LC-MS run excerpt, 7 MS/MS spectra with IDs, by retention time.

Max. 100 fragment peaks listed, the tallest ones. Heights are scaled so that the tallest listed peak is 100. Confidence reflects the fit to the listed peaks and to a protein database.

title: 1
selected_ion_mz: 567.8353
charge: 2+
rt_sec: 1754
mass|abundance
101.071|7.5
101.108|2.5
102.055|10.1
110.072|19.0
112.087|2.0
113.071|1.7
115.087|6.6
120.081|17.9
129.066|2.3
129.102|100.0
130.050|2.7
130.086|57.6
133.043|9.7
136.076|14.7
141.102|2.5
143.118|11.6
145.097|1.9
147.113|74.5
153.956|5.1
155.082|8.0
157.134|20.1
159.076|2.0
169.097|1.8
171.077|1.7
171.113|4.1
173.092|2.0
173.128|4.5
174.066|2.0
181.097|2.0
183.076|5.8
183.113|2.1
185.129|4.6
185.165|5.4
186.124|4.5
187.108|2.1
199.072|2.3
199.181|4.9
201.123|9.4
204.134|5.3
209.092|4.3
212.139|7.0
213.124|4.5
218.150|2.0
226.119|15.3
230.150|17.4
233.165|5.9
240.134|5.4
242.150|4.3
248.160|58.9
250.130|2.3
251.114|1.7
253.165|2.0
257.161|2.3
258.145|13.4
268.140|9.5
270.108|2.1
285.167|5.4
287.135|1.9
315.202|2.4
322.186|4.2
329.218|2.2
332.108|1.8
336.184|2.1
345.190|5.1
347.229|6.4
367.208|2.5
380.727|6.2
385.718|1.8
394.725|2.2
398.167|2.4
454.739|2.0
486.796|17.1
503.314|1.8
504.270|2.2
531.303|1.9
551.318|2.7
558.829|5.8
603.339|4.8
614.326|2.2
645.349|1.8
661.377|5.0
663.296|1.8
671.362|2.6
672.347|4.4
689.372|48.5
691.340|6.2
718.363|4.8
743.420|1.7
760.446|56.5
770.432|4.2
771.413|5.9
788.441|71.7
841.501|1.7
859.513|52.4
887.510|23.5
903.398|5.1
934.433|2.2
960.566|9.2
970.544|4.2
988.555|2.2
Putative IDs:
#1 QRVFTGVVTK (confidence 99%)
Modified residues: none
Share of listed intensity explained: 71%
Fragment ions: a1 (101.071), immonium K (101.108), immonium R-17 (112.087), immonium F (120.081), y1-18 (129.102), y1-17 (130.086), y1 (147.113), internal TG (159.076), internal VT-28 (173.128), internal VT-18 (183.113), internal VT (201.123), y2-18 (230.150), internal TGV-18 (240.134), y2 (248.160), internal TGV (258.145), b2-17 (268.140), b2 (285.167), y3-18 (329.218), b6-18^2+ (336.184), b6^2+ (345.190), y3 (347.229), b3-17 (367.208), b7-18^2+ (385.718), b7^2+ (394.725), y5 (503.314), b4 (531.303), precursor-18^2+ (558.829), a6 (661.377), b6-18 (671.362), b6-17 (672.347), b6 (689.372), a7 (760.446), b7-18 (770.432), b7-17 (771.413), b7 (788.441), a8 (859.513), b8 (887.510), a9 (960.566), b9-18 (970.544), b9 (988.555)

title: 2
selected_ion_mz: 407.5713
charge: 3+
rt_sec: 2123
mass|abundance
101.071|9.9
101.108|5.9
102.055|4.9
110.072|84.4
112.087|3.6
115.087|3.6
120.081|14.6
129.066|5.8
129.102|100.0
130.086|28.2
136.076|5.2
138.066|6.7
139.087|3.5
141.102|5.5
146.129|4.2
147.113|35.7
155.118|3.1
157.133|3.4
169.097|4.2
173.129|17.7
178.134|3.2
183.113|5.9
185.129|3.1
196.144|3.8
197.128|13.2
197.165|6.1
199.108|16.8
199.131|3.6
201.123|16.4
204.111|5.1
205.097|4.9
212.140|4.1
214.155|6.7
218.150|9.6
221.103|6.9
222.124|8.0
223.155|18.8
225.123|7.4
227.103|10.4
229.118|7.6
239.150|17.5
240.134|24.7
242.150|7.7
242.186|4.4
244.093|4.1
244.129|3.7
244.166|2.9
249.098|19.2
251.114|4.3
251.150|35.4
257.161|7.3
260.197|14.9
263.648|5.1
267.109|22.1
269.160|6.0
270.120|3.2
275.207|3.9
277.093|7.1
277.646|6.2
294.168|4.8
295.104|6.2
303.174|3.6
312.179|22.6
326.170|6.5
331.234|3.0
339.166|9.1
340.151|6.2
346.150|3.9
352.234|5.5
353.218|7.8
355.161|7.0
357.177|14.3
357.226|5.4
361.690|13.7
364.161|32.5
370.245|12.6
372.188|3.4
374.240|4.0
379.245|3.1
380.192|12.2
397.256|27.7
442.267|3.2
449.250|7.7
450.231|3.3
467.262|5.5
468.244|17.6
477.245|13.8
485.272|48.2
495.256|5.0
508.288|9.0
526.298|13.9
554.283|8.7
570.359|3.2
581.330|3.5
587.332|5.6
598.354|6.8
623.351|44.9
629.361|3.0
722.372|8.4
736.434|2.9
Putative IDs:
#1 KQLDLPEHLK (confidence 99%)
Modified residues: none
Share of listed intensity explained: 74%
Fragment ions: immonium Q (101.071), a1 (101.108), immonium E (102.055), immonium H (110.072), b2-18^2+ (120.081), y1-18 (129.102), y1-17 (130.086), y1 (147.113), internal PE-28 (199.108), y3^2+ (199.131), internal LD-28 (201.123), internal QL-28 (214.155), internal HL-28 (223.155), internal PE (227.103), internal LD (229.118), b2-18 (239.150), b2-17 (240.134), internal QL (242.150), y2-18 (242.186), internal EH-18 (249.098), internal HL (251.150), b2 (257.161), y2 (260.197), internal EH (267.109), y5-18^2+ (303.174), y5^2+ (312.179), internal DLP (326.170), internal PEH-18 (346.150), b3-18 (352.234), b3-17 (353.218), internal QLD (357.177), internal PEH (364.161), b3 (370.245), y3-18 (379.245), internal EHL (380.192), y3 (397.256), b4-18 (467.262), b4-17 (468.244), internal LPEH (477.245), b4 (485.272), y4-18 (508.288), y4 (526.298), a5 (570.359), b5-17 (581.330), b5 (598.354), y5 (623.351), y6 (736.434)

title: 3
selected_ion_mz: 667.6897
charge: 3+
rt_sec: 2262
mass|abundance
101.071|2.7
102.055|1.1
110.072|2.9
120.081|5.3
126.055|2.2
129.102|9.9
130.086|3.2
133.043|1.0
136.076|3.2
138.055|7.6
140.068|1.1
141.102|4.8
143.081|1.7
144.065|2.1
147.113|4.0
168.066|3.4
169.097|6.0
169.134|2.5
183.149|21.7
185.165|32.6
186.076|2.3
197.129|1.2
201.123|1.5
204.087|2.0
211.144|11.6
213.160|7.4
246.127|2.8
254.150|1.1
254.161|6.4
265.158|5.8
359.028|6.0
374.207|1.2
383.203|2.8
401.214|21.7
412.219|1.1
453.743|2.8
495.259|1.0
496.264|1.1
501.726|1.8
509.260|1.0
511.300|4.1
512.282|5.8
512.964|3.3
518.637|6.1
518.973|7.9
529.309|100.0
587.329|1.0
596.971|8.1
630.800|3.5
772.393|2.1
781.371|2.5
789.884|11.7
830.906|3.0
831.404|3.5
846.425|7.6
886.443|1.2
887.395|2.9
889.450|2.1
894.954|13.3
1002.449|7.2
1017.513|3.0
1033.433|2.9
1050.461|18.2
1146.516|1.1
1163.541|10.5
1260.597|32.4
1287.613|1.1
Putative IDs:
#1 VIPLYGRGSTGQQDPREK (confidence 90%)
Modified residues: none
Share of listed intensity explained: 58%
Fragment ions: immonium Q (101.071), immonium E (102.055), y1-18 (129.102), y1-17 (130.086), immonium Y (136.076), y1 (147.113), internal IP-28 (183.149), a2 (185.165), internal IP (211.144), b2 (213.160), internal PR (254.161), y4^2+ (265.158), internal PLY (374.207), internal PRE (383.203), y4-18 (511.300), y4-17 (512.282), y4 (529.309), internal PLYGR (587.329), y16^3+ (596.971), y6 (772.393), y14-17^2+ (781.371), y14^2+ (789.884), y15^2+ (846.425), y16-17^2+ (886.443), y16^2+ (894.954)

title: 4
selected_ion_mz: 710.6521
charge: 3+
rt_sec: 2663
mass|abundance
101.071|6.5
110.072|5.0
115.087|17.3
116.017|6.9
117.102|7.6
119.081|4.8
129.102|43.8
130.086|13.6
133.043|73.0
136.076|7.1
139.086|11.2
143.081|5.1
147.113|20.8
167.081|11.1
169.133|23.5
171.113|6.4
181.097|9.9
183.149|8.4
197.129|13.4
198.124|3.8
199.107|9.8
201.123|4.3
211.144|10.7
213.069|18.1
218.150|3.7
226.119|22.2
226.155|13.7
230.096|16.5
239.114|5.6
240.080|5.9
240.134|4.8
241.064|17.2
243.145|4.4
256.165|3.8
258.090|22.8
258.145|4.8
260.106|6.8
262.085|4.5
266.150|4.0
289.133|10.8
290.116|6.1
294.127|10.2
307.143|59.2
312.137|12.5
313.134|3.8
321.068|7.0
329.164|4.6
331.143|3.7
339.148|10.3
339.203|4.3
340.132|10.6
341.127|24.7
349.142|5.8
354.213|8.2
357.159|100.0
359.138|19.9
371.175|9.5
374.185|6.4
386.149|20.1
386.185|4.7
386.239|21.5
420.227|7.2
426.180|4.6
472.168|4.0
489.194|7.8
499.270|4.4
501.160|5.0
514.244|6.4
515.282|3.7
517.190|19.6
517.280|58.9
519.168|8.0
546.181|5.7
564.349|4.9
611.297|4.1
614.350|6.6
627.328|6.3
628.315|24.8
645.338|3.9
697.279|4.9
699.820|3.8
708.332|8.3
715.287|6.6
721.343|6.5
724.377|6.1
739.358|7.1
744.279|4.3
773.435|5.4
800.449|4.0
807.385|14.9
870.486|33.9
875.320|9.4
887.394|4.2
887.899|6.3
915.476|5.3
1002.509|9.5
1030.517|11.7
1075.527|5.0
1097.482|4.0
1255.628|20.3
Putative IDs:
#1 C[+57.0215]PVC[+57.0215]PTC[+57.0215]PQC[+57.0215]PKQPLC[+57.0215]K (confidence 99%)
Modified residues: carbamidomethylation on C1, carbamidomethylation on C4, carbamidomethylation on C7, carbamidomethylation on C10 and carbamidomethylation on C16
Share of listed intensity explained: 76%
Fragment ions: immonium Q (101.071), y1-18 (129.102), y1-17 (130.086), a1 (133.043), y1 (147.113), internal PV-28 (169.133), internal PT-28 (171.113), internal PT-18 (181.097), internal PL-28 (183.149), internal PV (197.129), internal PQ-28 (198.124), internal PT (199.107), internal PL (211.144), internal PQ (226.119), internal PK (226.155), a2 (230.096), b2-18 (240.080), b2 (258.090), internal VC[+57.0215] (260.106), internal TC[+57.0215] (262.085), y2-18 (289.133), y2-17 (290.116), y2 (307.143), a3 (329.164), b3-18 (339.148), internal QPL (339.203), internal C[+57.0215]PT-18 (341.127), internal PKQ (354.213), b3 (357.159), internal C[+57.0215]PT (359.138), internal PLC[+57.0215] (371.175), internal C[+57.0215]PQ (386.149), internal C[+57.0215]PK (386.185), y3 (420.227), a4 (489.194), y4-18 (499.270), internal QC[+57.0215]PK (514.244), b4 (517.190), y4 (517.280), internal C[+57.0215]PTC[+57.0215] (519.168), internal C[+57.0215]PQC[+57.0215] (546.181), internal PKQPL (564.349), internal PQC[+57.0215]PK (611.297), y10^2+ (628.315), y5 (645.338), b6-18 (697.279), y11-17^2+ (699.820), y11^2+ (708.332), b6 (715.287), internal PKQPLC[+57.0215] (724.377), internal PQC[+57.0215]PKQ (739.358), internal PTC[+57.0215]PQC[+57.0215] (744.279), y6 (773.435), y13^2+ (807.385), y7 (870.486), b7 (875.320), y14^2+ (887.394), y14^2+ iso1 (887.899), y8 (1030.517), y10 (1255.628)

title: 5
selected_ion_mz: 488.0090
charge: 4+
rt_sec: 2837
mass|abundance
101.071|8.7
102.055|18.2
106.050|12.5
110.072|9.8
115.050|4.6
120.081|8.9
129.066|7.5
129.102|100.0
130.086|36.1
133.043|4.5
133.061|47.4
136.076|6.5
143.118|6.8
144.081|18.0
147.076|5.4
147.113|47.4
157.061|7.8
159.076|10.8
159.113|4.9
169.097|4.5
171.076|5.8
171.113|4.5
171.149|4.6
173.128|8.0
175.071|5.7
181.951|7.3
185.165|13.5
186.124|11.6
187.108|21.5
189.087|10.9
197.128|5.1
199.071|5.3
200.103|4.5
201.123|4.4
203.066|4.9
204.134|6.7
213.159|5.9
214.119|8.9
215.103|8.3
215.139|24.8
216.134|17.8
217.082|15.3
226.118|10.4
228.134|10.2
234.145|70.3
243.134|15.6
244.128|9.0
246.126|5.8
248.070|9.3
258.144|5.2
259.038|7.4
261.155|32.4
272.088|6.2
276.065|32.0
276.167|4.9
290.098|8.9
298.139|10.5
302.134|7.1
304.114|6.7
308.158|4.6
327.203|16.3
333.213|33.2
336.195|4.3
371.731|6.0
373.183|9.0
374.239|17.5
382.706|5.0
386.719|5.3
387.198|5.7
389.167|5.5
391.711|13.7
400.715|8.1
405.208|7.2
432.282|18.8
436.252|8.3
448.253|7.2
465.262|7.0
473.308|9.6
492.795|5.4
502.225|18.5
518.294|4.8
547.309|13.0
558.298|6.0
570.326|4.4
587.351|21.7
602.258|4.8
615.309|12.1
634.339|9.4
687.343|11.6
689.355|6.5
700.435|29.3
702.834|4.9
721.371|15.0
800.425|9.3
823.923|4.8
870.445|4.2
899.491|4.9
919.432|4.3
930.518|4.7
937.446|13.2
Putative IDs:
#1 IETRDGKLVSESSDVVSK (confidence 99%)
Modified residues: none
Share of listed intensity explained: 45%
Fragment ions: immonium E (102.055), y1-18 (129.102), y1-17 (130.086), y1 (147.113), a2 (215.139), y2-18 (216.134), y2 (234.145), b2 (243.134), internal SSD-18 (272.088), internal SSD (290.098), internal SDV (302.134), internal SES (304.114), b5^2+ (308.158), y3 (333.213), internal TRD (373.183), internal ETR (387.198), internal SSDV (389.167), b7-18^2+ (391.711), b7^2+ (400.715), y4 (432.282), b8-18^2+ (448.253), internal ETRD (502.225), y5 (547.309), b5 (615.309), y6 (634.339), y7 (721.371), b7 (800.425), y9-18 (919.432), y9 (937.446)
Likely interfering peptide: DC[+57.0215]LNVLNK/2 at m/z 488.25, with y2 (261.155), b2 (276.065), y3 (374.239), y4 (473.308), y5 (587.351), b5 (602.258), y6 (700.435)

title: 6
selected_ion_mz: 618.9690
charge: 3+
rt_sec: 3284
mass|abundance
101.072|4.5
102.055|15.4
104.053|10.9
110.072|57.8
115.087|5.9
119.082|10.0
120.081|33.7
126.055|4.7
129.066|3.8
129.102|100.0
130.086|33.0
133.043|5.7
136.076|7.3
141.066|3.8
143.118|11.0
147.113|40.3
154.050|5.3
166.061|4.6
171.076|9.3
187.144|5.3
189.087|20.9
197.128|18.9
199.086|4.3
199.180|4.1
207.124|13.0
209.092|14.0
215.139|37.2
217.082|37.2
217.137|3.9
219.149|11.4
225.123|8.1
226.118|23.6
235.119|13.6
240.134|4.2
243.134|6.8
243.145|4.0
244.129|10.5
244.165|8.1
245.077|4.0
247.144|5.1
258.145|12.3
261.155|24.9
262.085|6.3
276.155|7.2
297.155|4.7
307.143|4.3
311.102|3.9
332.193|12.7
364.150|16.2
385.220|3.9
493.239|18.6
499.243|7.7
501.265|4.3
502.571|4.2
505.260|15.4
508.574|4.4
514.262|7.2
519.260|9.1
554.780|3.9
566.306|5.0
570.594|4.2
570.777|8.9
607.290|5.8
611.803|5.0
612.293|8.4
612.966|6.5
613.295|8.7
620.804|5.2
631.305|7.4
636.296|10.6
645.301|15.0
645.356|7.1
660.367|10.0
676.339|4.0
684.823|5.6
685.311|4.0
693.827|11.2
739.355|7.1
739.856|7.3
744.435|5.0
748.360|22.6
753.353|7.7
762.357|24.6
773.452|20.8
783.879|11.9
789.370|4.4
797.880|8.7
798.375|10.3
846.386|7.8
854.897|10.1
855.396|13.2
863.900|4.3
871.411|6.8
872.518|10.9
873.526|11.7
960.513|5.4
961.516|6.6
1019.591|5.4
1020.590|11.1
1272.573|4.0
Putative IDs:
#1 ELEDLRDRMMPHANK (confidence 98%)
Modified residues: none
Share of listed intensity explained: 49%
Fragment ions: a1 (102.055), immonium M (104.053), immonium H (110.072), y1-18 (129.102), y1-17 (130.086), y1 (147.113), a2 (215.139), b2-18 (225.123), b2 (243.134), y2-18 (243.145), y2-17 (244.129), y2 (261.155), y3 (332.193), internal DLR (385.220), b8-18^2+ (505.260), b8^2+ (514.262), y5 (566.306), b9-18^2+ (570.777), precursor-18^3+ (612.966), precursor-17^3+ (613.295), b10-18^2+ (636.296), b10^2+ (645.301), y11-17^2+ (676.339), b11-18^2+ (684.823), b11-17^2+ (685.311), b11^2+ (693.827), b6-17 (739.355), b12-18^2+ (753.353), b12^2+ (762.357), b13-17^2+ (789.370), b13^2+ (797.880), y13-17^2+ (798.375), b14-17^2+ (846.386), b14^2+ (854.897), b14^2+ iso1 (855.396), b7 (871.411), b10-17 (1272.573)

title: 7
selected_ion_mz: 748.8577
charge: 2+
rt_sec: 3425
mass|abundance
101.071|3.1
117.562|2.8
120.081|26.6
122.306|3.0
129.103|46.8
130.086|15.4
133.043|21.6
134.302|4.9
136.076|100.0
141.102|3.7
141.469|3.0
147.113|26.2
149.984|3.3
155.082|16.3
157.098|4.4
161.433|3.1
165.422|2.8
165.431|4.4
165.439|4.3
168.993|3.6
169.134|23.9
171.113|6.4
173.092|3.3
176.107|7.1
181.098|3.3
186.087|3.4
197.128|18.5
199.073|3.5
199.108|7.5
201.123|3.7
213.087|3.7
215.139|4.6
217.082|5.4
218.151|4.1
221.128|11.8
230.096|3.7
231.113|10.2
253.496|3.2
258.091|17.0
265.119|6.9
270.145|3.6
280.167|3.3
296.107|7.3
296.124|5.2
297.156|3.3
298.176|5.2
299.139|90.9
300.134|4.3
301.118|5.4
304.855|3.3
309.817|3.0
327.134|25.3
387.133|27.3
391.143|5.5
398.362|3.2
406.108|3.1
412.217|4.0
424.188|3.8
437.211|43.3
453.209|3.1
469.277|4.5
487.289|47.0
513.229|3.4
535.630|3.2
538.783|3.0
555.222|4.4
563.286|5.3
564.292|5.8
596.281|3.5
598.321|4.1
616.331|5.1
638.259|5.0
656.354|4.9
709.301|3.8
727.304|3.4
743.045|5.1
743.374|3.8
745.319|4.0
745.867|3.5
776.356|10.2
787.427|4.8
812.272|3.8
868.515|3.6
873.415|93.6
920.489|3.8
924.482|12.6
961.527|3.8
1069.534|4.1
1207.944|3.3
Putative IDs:
#1 YYTPVPC[+57.0215]EPATAK (confidence 99%)
Modified residues: carbamidomethylation on C7
Share of listed intensity explained: 72%
Fragment ions: y1-18 (129.103), y1-17 (130.086), immonium C(cam) (133.043), immonium Y (136.076), y1 (147.113), internal AT-18 (155.082), internal PV-28 (169.134), internal TP-28 (171.113), internal AT (173.092), internal TP-18 (181.098), internal PV (197.128), internal TP (199.108), y2-17 (201.123), y2 (218.151), internal PC[+57.0215]-28 (230.096), internal PC[+57.0215] (258.091), internal YT (265.119), internal PAT (270.145), internal TPV-18 (280.167), internal TPV (298.176), a2 (299.139), b2 (327.134), internal PC[+57.0215]E (387.133), y8^2+ (437.211), y5-18 (469.277), y5 (487.289), internal PC[+57.0215]EPA (555.222), y6-18 (598.321), y6 (616.331), y7 (776.356), y8 (873.415), y10 (1069.534)

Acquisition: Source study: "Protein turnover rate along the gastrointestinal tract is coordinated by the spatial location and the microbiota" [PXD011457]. The origin of the sample is Mus musculus. Peptides were generated by digestion with trypsin. Precursor fragmentation: HCD.